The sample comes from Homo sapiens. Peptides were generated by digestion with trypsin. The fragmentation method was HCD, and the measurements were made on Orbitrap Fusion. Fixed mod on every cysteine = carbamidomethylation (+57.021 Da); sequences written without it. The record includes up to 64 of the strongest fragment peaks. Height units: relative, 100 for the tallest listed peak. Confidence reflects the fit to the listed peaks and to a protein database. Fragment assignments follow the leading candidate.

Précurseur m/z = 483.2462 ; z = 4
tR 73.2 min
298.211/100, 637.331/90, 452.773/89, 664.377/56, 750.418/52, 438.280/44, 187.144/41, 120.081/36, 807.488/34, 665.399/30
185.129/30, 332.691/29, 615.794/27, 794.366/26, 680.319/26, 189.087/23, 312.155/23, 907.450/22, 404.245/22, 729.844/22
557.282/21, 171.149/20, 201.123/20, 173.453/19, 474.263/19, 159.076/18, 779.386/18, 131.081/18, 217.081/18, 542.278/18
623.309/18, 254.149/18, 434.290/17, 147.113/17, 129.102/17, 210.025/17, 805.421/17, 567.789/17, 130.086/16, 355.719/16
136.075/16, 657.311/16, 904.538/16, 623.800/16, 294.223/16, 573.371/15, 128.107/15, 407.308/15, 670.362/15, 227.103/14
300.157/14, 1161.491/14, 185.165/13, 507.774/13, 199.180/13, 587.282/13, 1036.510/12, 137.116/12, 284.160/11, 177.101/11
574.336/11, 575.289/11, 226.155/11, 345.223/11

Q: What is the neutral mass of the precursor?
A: Take the m/z, subtract 1.00728, multiply what remains by 4, and you get 1928.956 Da.

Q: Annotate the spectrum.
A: 185.13: y1 +R[Label:13C(6)15N(4)] | 298.21: y2 +I | 542.28: y4 +ED | 657.31: y5 +D | 794.37: y6 +H | 907.45: y7 +L | 1036.51: y8 +E | 587.28: y9++ +H | 615.79: y10++ +G | 680.32: y11++ +E | 729.84: y12++ +V | 779.39: y13++ +V | 159.08: b2 +TG | 637.33: b12++ | 131.08: a2

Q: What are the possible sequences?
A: TGTIVVEGHELHDEDIR[Label:13C(6)15N(4)]
Reliability: 99%

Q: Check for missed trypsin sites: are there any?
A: Missed sites: 0.

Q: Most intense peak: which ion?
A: Peak m/z 298.211 -> y2: the last 2 residues (IR), charge 1+.

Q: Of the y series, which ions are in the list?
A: y1, y2, y4, y5, y6, y7, y8, y9, y10, y11, y12 and y13.

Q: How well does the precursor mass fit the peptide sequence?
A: The error is +4.6 ppm relative to the theoretical m/z of 483.2440.